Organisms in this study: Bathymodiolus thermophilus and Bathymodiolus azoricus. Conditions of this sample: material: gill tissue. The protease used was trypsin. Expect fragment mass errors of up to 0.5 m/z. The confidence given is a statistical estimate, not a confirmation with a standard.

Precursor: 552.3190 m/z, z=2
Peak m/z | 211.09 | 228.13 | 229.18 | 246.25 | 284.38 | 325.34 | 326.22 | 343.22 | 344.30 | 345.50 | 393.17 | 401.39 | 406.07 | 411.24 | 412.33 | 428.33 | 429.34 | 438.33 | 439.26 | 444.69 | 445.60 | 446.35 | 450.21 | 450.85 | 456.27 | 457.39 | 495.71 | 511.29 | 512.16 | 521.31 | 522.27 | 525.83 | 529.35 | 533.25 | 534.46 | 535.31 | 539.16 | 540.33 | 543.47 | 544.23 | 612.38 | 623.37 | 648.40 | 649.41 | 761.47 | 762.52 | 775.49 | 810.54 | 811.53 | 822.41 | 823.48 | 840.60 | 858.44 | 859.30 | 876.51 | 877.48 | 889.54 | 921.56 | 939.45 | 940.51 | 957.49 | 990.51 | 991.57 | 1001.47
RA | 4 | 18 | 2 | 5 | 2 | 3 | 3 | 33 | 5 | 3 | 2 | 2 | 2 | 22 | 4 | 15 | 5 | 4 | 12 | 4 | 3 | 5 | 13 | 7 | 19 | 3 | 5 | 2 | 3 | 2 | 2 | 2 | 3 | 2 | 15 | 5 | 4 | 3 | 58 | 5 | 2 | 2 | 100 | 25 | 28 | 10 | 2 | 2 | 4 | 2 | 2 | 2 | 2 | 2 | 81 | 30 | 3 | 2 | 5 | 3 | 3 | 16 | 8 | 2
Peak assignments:
246.25  y2 +VK
446.35  y4 +TV
648.40  y6 +TT
761.47  y7 +I
876.51  y8 +D
990.51  y9 +N
228.13  b2 +IN
343.22  b3 +D
456.27  b4 +I
858.44  b8
957.49  b9 +V
211.09  b2-NH3
326.22  b3-NH3
438.33  b4-H2O
439.26  b4-NH3
939.45  b9-H2O
428.33  y4-H2O or a4
543.47  precursor-H2O(2+)
457.39  b4 M+1
649.41  y6 M+1
762.52  y7 M+1
877.48  y8 M+1
991.57  y9 M+1
Match: INDITTTVVK 0.99
PTMs: none | Chemical formula: C48H86N12O17 | Precursor error: +0.1 ppm | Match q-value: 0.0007